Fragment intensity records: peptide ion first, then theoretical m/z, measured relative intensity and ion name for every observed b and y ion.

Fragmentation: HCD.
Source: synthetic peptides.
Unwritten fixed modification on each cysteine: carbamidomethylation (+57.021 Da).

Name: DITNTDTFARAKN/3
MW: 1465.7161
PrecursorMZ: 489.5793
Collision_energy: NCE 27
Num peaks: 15
133.061 4 y1
229.118 21 b2
261.156 1 y2
330.166 3 b3
332.193 1 y3
404.227 3 y7(2+)
461.741 4 y8(2+)
512.265 15 y9(2+)
559.331 4 y5
569.286 22 y10(2+)
619.810 100 y11(2+)
706.399 4 y6
807.447 5 y7
922.474 5 y8
1023.522 5 y9

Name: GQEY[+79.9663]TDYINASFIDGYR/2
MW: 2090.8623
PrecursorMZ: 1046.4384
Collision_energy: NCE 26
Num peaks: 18
175.119 7 y1
186.087 6 b2
315.130 7 b3
395.204 31 y3
510.231 26 y4
558.160 8 b4
623.315 17 y5
767.862 8 y13(2+)
770.383 26 y6
857.415 41 y7
928.452 23 y8
937.298 18 b7
1042.495 100 y9
1050.382 17 b8
1155.579 45 y10
1318.643 17 y11
1433.670 8 y12
1534.717 22 y13

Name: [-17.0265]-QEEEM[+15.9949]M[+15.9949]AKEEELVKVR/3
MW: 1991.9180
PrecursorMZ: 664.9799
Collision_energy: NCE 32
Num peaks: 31
175.119 37 y1
201.645 3 y3(2+)
241.082 68 b2
251.179 12 y4(2+)
274.187 25 y2
307.721 31 y5(2+)
370.124 37 b3
372.242 22 y6(2+)
402.282 87 y3
436.764 12 y7(2+)
496.689 6 b8(2+)
499.167 21 b4
501.285 10 y8(2+)
501.351 100 y4
565.332 36 y9(2+)
600.851 29 y10(2+)
614.435 61 y5
646.203 25 b5
674.369 46 y11(2+)
690.253 3 b11(2+)
743.477 38 y6
747.886 22 y12(2+)
793.238 11 b6
812.408 13 y13(2+)
864.275 5 b7
872.520 24 y7
876.929 8 y14(2+)
1121.413 8 b9
1129.658 5 y9
1250.455 8 b10
1379.498 7 b11

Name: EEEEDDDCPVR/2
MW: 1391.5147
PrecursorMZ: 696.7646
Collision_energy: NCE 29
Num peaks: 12
175.119 41 y1
259.092 54 b2
274.187 6 y2
371.240 97 y3
388.135 9 b3
531.271 59 y4
646.298 40 y5
761.325 51 y6
876.352 100 y7
1005.394 69 y8
1134.437 62 y9
1263.479 1 y10

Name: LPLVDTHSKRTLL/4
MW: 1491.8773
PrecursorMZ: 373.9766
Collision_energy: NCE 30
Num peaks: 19
132.102 88 y1
211.144 91 b2
245.186 23 y2
319.194 21 y8(3+)
359.235 14 y6(2+)
416.907 29 b11(3+)
427.764 40 y7(2+)
454.602 21 b12(3+)
460.605 31 y12(3+)
478.288 73 y8(2+)
502.335 10 y4
535.801 46 y9(2+)
585.336 100 y10(2+)
624.857 18 b11(2+)
630.430 17 y5
641.878 71 y11(2+)
717.462 65 y6
854.521 15 y7
1070.595 11 y9

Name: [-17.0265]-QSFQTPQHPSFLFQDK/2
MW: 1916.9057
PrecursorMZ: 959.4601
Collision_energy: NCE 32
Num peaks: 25
147.113 24 y1
262.140 43 y2
346.140 13 b3
390.198 23 y3
474.198 27 b4
537.267 34 y4
559.785 7 y9(2+)
575.246 53 b5
650.351 12 y5
672.341 24 y11(2+)
722.865 9 y12(2+)
797.419 9 y6
884.451 13 y7
937.416 28 b8
981.504 100 y8
1118.563 20 y9
1121.501 5 b10
1246.621 3 y10
1268.569 11 b11
1343.674 53 y11
1381.654 20 b12
1444.722 8 y12
1528.722 11 b13
1656.781 5 b14
1771.807 4 b15

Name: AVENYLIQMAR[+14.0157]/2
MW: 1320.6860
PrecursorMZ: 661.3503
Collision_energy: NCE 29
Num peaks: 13
171.113 40 b2
189.135 5 y1
260.172 8 y2
300.155 13 b3
391.212 23 y3
519.271 72 y4
577.262 6 b5
632.355 100 y5
745.439 96 y6
908.502 44 y7
1022.545 55 y8
1133.566 6 b10
1151.588 57 y9

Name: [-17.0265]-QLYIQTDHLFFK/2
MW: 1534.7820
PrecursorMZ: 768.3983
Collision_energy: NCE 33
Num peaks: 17
147.113 65 y1
294.181 65 y2
388.187 60 b3
441.250 43 y3
501.271 29 b4
518.267 17 y8(2+)
554.334 22 y4
574.809 29 y9(2+)
691.393 50 y5
806.420 31 y6
907.467 90 y7
982.463 14 b8
1035.526 100 y8
1095.547 22 b9
1148.610 26 y9
1242.615 25 b10
1389.684 21 b11

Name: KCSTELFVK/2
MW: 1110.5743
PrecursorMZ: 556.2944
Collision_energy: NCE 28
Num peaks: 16
147.113 37 y1
246.181 25 y2
289.133 12 b2
376.165 2 b3
393.250 12 y3
433.707 4 b7(2+)
492.247 6 y8(2+)
506.334 10 y4
606.255 10 b5
635.376 4 y5
719.339 27 b6
736.424 8 y6
823.456 55 y7
866.408 43 b7
965.476 24 b8
983.487 100 y8

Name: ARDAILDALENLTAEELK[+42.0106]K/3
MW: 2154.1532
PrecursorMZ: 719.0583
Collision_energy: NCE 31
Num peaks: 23
147.113 16 y1
317.218 35 y2
378.206 6 b7(2+)
413.725 28 b8(2+)
414.210 5 b4
430.302 16 y3
527.294 24 b5
534.788 7 b10(2+)
559.345 20 y4
591.809 7 b11(2+)
640.378 16 b6
648.351 28 b12(2+)
688.388 37 y5
755.405 52 b7
759.425 60 y6
826.442 100 b8
860.472 97 y7
939.526 67 b9
973.556 15 y8
1068.568 41 b10
1087.599 20 y9
1182.611 39 b11
1216.642 15 y10

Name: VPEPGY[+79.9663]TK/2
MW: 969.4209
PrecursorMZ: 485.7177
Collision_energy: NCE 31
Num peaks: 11
147.113 1 y1
197.128 10 b2
248.160 3 y2
323.136 13 y5(2+)
326.171 6 b3
436.184 37 y7(2+)
491.190 2 y3
548.212 6 y4
645.264 100 y5
774.307 6 y6
871.360 9 y7

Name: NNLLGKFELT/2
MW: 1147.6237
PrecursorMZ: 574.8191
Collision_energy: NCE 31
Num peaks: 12
120.066 48 y1
229.093 100 b2
233.150 20 y2
342.177 73 b3
455.261 6 b4
637.356 7 y5
694.377 47 y6
787.446 6 b7
807.461 46 y7
916.489 21 b8
920.545 16 y8
1029.573 5 b9

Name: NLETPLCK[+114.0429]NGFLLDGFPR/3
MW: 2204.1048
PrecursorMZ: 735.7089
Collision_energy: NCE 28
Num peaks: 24
175.119 4 y1
228.134 54 b2
272.172 17 y2
357.177 24 b3
409.232 1 y7(2+)
419.240 1 y3
458.225 17 b4
476.262 36 y4
591.289 39 y5
668.361 2 b6
689.367 5 y11(2+)
704.373 43 y6
769.383 14 y12(2+)
817.457 35 y7
825.925 6 y13(2+)
828.392 4 b7
865.433 6 b14(2+)
874.451 100 y14(2+)
924.975 46 y15(2+)
964.525 7 y8
989.496 20 y16(2+)
1021.547 15 y9
1135.589 13 y10
1377.727 4 y11

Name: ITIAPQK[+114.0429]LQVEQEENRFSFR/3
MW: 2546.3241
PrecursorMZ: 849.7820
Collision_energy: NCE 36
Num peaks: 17
175.119 17 y1
215.139 33 b2
322.187 5 y2
328.223 5 b3
556.288 12 y4
606.791 6 y9(2+)
671.313 6 y10(2+)
720.847 8 y11(2+)
784.876 16 y12(2+)
826.432 8 y6
841.418 32 y13(2+)
962.487 37 y14(2+)
1026.516 13 y15(2+)
1075.043 100 y16(2+)
1110.561 40 y17(2+)
1167.104 11 y18(2+)
1212.576 7 y9